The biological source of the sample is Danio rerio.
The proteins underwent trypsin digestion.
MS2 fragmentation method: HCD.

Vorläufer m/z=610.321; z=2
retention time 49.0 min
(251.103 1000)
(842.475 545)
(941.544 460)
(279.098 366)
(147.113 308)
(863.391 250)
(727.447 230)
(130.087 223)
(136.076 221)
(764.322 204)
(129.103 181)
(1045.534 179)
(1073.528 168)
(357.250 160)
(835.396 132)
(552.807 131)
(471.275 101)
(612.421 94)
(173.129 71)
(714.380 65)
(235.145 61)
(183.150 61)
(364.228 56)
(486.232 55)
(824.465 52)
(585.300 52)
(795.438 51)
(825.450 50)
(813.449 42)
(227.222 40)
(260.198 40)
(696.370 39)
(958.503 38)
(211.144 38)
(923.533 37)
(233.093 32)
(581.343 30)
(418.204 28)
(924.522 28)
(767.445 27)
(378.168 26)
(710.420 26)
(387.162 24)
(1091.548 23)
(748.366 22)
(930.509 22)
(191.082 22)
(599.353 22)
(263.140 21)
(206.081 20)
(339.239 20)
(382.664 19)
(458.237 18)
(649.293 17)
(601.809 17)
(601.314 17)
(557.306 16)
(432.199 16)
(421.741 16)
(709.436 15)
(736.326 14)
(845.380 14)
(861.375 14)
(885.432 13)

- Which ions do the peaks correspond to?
  147.113 y1, 260.198 y2, 357.250 y3, 612.421 y5, 727.447 y6, 364.228 y6^2, 842.475 y7, 421.741 y7^2, 941.544 y8, 471.275 y8^2, 552.807 y9^2, 279.098 b2, 378.168 b3, 764.322 b6, 382.664 b6^2, 863.391 b7, 432.199 b7^2, 1073.528 b9, 129.103 y1-H2O, 130.087 y1-NH3, 339.239 y3-H2O, 709.436 y6-H2O, 710.420 y6-NH3, 824.465 y7-H2O, 825.450 y7-NH3, 923.533 y8-H2O, 924.522 y8-NH3, 845.380 b7-H2O, 251.103 a2, 736.326 a6, 835.396 a7, 1045.534 a9, 601.314 parent-H2O^2, 601.809 parent-NH3^2, 183.150 int PL-CO, 211.144 int PL, 235.145 int YV-CO, 263.140 int YV, 387.162 int DDR, 486.232 int VDDR, 136.076 Y immonium

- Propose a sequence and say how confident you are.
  {"DYVDDRVPLK": "99%"}

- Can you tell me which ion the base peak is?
  The m/z 251.103 peak is a2, meaning the first 2 residues (DY), charge 1+, minus CO.

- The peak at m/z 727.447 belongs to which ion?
  The peak at m/z 727.447 is the ion y6, which here means the last 6 residues (DRVPLK), charge 1+.

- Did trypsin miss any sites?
  1: after R6.

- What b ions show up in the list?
  b2, b3, b6, b7 and b9.